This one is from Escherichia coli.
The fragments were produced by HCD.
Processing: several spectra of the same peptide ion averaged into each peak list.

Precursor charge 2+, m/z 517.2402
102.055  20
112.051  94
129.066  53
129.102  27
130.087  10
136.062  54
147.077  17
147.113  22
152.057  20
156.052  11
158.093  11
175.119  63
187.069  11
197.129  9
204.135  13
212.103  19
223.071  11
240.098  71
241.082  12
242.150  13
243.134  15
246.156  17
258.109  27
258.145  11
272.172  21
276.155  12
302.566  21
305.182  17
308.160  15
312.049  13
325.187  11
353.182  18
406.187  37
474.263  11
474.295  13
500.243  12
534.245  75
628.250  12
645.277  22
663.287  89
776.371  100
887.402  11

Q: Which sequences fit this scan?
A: EQLEQC[+57.0215]AR
Certainty: high, 99%
Close rivals: none

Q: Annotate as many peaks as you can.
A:
m/z 175.12: y1 +R
m/z 246.16: y2 +A
m/z 406.19: y3 +C[+57.0215]
m/z 534.25: y4 +Q
m/z 663.29: y5 +E
m/z 776.37: y6 +L
m/z 258.11: b2 +EQ
m/z 158.09: y1-NH3
m/z 645.28: y5-H2O
m/z 887.40: y7-NH3
m/z 240.10: b2-H2O
m/z 241.08: b2-NH3
m/z 353.18: b3-H2O
m/z 102.06: a1
m/z 242.15: internal QL
m/z 243.13: internal LE

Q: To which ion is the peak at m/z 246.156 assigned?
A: It is y2 at m/z 246.156: the last 2 residues (AR), charge 1+.

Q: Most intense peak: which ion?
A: The peak at m/z 776.371 is y6: the last 6 residues (LEQCAR), charge 1+.

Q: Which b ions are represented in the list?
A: b2.

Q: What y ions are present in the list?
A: y1, y2, y3, y4, y5 and y6.